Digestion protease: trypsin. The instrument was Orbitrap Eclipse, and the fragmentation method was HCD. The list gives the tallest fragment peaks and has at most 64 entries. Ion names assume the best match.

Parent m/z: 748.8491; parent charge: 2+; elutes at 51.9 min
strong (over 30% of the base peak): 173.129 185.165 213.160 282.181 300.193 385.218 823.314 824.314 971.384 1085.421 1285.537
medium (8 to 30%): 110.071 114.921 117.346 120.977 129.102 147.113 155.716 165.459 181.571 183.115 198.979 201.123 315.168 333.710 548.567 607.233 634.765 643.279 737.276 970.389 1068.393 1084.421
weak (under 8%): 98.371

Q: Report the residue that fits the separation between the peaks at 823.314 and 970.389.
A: The gap comes to 147.075. The residue that fits is phenylalanine (F), residue mass 147.068.

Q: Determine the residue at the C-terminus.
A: Lysine (K).

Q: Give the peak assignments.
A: 147.11 = y1, 385.22 = y3, 607.23 = y4, 823.31 = y6, 970.39 = y7, 1084.42 = y8, 213.16 = b2, 300.19 = b3, 129.10 = y1-H2O, 282.18 = b3-H2O, 185.17 = a2, 173.13 = internal-LS-CO, 183.12 = internal-LS-H2O, 201.12 = internal-LS, 315.17 = internal-SLN, 110.07 = imm(H)

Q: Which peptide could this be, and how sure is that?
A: {"VLSLNFSEC(cys)HTK": 0.90}

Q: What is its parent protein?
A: Ras GTPase-activating protein-binding protein 2 (G3BP2, Q9UN86), residues 65 to 76.

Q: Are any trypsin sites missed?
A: No missed cleavages.

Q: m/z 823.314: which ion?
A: The ion y6 gives the peak at m/z 823.314; it corresponds to the last 6 residues (SECHTK), charge 1+.

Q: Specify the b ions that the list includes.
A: b2 and b3.